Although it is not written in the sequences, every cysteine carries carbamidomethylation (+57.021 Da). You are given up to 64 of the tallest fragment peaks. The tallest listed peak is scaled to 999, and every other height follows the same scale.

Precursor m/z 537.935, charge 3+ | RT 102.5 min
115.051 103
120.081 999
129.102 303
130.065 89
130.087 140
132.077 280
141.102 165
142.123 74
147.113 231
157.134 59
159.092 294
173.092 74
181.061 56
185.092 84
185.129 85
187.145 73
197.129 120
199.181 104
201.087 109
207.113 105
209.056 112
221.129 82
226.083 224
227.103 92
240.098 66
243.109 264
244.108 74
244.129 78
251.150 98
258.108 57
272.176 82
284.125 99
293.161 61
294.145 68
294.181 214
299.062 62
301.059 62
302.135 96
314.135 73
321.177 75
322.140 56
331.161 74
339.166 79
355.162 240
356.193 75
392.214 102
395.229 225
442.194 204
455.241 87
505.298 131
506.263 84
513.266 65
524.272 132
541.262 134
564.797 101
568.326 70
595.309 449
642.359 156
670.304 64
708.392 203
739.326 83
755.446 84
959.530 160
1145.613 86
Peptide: SPEQVESFLAETFK
Match confidence: 99%
Elemental formula: C73H110N16O25
Theoretical neutral mass: 1610.7828 Da
Intensity explained: 47%
Cleavages seen: 11 of 13
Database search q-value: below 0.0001
Observed mass: 1610.783 Da
Annotated peaks: 120.08 imm F, 129.10 y1-H2O, 130.09 y1-NH3, 147.11 y1, 185.09 b2, 284.13 internal AET-H2O, 294.18 y2, 302.14 internal AET, 314.14 b3, 355.16 internal PEQ, 395.23 y3, 442.19 b4, 506.26 y4-H2O, 513.27 a5, 524.27 y4, 541.26 b5, 595.31 y5, 670.30 b6, 708.39 y6, 739.33 b7-H2O
Another precursor seems to contribute: NQIIWGFLHLASSK (3+), giving 243.11 b2, 321.18 y3, 356.19 b3, 392.21 y4, 505.30 y5, 642.36 y6, 755.45 y7, 959.53 y9, 1145.61 y10

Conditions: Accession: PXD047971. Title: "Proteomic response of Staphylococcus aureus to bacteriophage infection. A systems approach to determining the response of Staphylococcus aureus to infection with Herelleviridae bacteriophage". Sample source (organism): Staphylococcus aureus. Conditions of this sample: strain: SA191REV (sequence type 239); material: cells; medium: LB. Enzyme: trypsin. Instrument used: Q Exactive HF.